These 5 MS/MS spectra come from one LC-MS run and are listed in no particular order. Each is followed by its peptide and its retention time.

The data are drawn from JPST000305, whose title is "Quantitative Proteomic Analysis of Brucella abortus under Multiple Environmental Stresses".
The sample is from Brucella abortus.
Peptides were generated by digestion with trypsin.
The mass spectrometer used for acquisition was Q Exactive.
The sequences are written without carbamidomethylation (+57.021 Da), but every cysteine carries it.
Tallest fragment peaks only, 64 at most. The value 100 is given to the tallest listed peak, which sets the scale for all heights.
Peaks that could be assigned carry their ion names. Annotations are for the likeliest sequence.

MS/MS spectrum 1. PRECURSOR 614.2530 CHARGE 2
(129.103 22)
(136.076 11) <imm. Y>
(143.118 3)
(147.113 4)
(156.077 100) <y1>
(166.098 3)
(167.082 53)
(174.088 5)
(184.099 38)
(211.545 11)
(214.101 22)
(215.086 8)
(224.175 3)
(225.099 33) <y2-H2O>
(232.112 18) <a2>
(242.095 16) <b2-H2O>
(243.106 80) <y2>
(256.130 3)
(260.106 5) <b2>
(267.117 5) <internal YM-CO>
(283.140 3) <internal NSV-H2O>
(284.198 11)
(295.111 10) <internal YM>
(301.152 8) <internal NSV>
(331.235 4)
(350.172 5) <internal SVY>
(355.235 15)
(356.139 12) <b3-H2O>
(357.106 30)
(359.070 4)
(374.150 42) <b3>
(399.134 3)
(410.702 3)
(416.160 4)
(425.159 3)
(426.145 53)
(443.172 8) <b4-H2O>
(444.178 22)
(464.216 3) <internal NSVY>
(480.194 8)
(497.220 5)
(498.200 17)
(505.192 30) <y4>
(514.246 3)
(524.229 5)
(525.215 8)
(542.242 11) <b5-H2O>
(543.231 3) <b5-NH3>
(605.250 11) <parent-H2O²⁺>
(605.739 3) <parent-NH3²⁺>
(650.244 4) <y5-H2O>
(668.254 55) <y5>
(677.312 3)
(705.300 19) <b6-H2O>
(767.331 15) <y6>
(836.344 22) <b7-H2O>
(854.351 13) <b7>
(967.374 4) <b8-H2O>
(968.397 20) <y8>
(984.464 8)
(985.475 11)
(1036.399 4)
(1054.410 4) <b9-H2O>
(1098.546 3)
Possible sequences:
* QMNSVYMMSH: 0.99
Elution time: 39.7 minutes

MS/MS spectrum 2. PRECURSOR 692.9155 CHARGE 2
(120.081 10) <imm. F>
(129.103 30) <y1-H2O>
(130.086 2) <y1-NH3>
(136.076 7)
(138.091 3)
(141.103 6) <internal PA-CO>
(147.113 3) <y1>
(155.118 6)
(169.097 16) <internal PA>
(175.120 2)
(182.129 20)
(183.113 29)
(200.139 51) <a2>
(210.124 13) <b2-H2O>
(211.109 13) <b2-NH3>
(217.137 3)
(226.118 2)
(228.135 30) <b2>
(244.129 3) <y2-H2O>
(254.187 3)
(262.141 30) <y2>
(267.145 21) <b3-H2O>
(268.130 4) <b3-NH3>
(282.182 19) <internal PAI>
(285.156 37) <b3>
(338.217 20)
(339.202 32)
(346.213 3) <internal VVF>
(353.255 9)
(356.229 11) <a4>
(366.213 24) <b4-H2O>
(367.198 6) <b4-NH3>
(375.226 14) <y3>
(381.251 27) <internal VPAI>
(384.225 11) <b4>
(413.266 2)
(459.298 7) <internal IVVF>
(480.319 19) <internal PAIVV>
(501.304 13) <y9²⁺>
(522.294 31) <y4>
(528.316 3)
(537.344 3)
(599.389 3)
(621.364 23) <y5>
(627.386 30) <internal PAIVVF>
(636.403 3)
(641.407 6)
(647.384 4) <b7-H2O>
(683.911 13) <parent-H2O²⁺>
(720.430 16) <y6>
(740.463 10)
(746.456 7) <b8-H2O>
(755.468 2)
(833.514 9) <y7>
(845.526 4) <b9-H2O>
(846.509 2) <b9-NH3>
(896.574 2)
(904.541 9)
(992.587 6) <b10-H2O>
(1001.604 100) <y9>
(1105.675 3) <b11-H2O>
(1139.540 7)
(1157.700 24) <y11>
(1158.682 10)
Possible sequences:
* QVGVPAIVVFLN(+0.98)K: 0.99
Elution time: 70.0 minutes

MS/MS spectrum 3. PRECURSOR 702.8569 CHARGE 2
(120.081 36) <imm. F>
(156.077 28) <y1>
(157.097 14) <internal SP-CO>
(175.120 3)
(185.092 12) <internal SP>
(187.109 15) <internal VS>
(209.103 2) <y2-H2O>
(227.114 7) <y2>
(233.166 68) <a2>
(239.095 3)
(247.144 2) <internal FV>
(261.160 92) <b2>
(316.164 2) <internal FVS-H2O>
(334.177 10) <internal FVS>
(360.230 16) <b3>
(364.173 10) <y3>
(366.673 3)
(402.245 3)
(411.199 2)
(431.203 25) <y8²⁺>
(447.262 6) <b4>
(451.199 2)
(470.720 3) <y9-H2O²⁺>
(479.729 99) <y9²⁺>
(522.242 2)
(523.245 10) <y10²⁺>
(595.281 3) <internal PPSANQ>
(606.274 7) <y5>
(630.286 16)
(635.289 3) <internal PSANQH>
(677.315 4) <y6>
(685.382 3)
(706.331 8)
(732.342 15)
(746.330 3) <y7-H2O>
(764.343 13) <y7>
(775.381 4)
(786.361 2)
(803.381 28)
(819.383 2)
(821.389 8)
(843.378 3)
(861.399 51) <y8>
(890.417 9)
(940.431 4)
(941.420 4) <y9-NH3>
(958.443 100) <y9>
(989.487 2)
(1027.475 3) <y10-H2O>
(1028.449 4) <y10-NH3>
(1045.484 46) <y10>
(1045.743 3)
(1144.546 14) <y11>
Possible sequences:
* LFVSPPSANQHAH: 0.99
Elution time: 33.0 minutes

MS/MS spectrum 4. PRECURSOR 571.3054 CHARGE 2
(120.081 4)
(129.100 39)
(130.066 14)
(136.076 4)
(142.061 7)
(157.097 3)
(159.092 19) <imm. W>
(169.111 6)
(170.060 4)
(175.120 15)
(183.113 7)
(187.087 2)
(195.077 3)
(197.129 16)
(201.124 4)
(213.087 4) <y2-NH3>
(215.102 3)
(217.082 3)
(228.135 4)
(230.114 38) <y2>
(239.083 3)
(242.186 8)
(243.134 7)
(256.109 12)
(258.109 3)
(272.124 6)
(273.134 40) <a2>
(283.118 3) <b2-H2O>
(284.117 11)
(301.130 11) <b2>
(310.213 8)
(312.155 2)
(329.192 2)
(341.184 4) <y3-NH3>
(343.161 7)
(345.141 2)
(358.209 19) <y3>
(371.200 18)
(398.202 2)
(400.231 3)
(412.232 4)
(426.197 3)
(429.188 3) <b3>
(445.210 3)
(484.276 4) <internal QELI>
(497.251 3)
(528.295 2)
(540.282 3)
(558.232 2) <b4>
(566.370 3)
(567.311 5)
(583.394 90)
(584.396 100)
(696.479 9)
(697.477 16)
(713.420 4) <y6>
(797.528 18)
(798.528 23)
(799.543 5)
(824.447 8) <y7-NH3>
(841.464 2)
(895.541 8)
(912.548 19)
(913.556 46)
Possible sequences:
* NWQELIKPN: 0.95
Elution time: 51.2 minutes

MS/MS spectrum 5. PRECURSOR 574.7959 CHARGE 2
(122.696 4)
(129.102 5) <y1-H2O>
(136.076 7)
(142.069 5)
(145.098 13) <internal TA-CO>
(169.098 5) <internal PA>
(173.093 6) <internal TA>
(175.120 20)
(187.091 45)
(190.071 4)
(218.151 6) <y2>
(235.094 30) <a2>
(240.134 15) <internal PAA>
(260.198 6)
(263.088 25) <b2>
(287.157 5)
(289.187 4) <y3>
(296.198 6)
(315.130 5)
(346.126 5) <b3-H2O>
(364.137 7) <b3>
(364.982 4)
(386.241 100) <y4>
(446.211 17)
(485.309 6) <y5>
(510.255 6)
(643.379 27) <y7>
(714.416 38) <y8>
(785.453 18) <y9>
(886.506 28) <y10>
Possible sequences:
* MMTAAGTVPAAK: 0.99
Elution time: 29.3 minutes